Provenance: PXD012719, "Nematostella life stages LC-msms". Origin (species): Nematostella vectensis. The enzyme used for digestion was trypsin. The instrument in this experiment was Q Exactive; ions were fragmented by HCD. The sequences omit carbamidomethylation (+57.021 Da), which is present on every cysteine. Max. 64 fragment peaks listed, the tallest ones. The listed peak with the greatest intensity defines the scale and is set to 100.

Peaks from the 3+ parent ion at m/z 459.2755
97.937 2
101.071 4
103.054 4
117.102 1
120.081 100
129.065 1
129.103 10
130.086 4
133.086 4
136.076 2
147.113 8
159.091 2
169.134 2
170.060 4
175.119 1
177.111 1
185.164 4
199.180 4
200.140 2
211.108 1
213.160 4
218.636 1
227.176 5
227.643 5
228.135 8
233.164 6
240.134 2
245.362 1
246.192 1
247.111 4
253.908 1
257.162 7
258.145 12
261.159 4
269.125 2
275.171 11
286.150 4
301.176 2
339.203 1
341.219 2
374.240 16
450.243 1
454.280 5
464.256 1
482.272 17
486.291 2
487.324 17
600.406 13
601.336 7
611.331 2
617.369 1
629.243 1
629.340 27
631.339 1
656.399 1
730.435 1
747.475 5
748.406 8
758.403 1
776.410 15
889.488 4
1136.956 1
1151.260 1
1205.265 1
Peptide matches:
  ERPVFFLLVQK 0.99
Modified residues: none
Chemical formula: C67H106N16O15
Theoretical neutral mass: 1374.8024 Da
Error: +1.7 ppm
Backbone bonds with an ion: 8 of 10
Source protein: Thioredoxin domain-containing protein (NEMVEDRAFT_v1g242699, A7S406)
Measured neutral mass: 1374.805 Da
What each peak is: 101.071 is imm Q | 120.081 is imm F | 129.103 is y1-H2O | 130.086 is y1-NH3 | 147.113 is y1 | 185.164 is internal LV-CO | 199.180 is internal LL-CO | 200.140 is internal VQ-CO | 213.160 is internal LV | 227.176 is internal LL | 228.135 is internal VQ | 233.164 is internal FL-CO | 257.162 is y2-H2O | 258.145 is y2-NH3 | 261.159 is internal FL | 269.125 is b2-NH3 | 275.171 is y2 | 286.150 is b2 | 341.219 is internal LVQ | 374.240 is y3 | 464.256 is b4-H2O | 482.272 is b4 | 487.324 is y4 | 600.406 is y5 | 611.331 is b5-H2O | 629.340 is b5 | 747.475 is y6 | 758.403 is b6-H2O | 776.410 is b6 | 889.488 is b7